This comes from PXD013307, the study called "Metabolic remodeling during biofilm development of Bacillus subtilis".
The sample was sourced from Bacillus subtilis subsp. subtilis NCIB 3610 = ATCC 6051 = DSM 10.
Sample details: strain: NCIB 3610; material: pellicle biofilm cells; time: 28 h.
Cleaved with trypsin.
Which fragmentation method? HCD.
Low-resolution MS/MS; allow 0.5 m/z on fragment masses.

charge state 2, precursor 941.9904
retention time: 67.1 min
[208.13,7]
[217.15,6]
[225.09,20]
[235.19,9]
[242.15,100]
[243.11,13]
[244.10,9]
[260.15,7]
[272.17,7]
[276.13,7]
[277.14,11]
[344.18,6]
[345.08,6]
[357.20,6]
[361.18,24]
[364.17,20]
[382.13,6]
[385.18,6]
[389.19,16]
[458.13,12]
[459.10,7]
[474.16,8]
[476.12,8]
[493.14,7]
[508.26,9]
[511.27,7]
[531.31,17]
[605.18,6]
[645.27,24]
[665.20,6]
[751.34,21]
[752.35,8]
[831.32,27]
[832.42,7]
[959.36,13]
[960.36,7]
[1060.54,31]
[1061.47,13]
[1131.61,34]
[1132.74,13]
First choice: LQFSFEATQWNGLTIK
Estimated probability: 0.99
PTMs: none | Formula: C88H131N21O25 | Precursor error: +2.0 ppm | Protein: Major biofilm matrix component (tasA, P54507)
Labelled peaks: 225.09 is b_2-NH3 | 242.15 is b_2 or y_2-H2O | 260.15 is y_2 | 344.18 is y_3-NH3 | 361.18 is y_3 or a_3 | 389.19 is b_3 | 458.13 is b_4-H2O | 474.16 is y_4 | 476.12 is b_4 | 531.31 is y_5 | 605.18 is b_5-H2O | 645.27 is y_6 | 752.35 is b_6 | 831.32 is y_7 | 832.42 is y_7 13C | 959.36 is y_8 | 960.36 is y_8 13C | 1060.54 is y_9 | 1061.47 is y_9 13C | 1131.61 is y_10 | 1132.74 is y_10 13C